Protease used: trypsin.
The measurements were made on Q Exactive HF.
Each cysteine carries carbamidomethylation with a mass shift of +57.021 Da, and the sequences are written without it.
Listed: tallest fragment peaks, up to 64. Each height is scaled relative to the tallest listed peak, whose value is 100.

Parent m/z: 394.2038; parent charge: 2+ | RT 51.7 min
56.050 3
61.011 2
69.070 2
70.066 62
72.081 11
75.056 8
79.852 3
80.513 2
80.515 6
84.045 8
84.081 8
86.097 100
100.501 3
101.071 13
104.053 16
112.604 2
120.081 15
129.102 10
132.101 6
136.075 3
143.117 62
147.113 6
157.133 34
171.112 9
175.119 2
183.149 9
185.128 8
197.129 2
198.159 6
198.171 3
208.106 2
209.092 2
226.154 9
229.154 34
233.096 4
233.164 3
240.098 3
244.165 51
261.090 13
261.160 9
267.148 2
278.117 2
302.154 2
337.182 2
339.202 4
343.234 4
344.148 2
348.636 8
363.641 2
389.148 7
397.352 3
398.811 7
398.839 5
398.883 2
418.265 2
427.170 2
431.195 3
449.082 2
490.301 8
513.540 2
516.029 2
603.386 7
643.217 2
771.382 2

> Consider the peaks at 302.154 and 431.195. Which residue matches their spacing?
They sit 129.041 apart, and that matches glutamate (E) (residue mass 129.043).

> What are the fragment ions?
{"132.101": "y1", "229.154": "y2", "171.112": "b2", "302.154": "b3", "431.195": "b4", "339.202": "y3-H2O", "143.117": "a2", "233.096": "internal ME-CO", "261.090": "internal ME", "389.148": "internal MEQ", "70.066": "immonium P", "84.045": "immonium E-H2O", "86.097": "immonium L/I", "101.071": "immonium Q", "104.053": "immonium M"}

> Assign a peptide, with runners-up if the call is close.
GIMEQPI (prob. 0.95)

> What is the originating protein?
Oligomycin sensitivity conferral protein (G4LWT1), residues 199 to 205.

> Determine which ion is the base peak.
You are looking at immonium L/I at m/z 86.097, which corresponds to the immonium ion of leucine or isoleucine.

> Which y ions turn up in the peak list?
y1 and y2.

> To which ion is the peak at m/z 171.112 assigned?
The peak at m/z 171.112 comes from b2, that is, the first 2 residues (GI), charge 1+.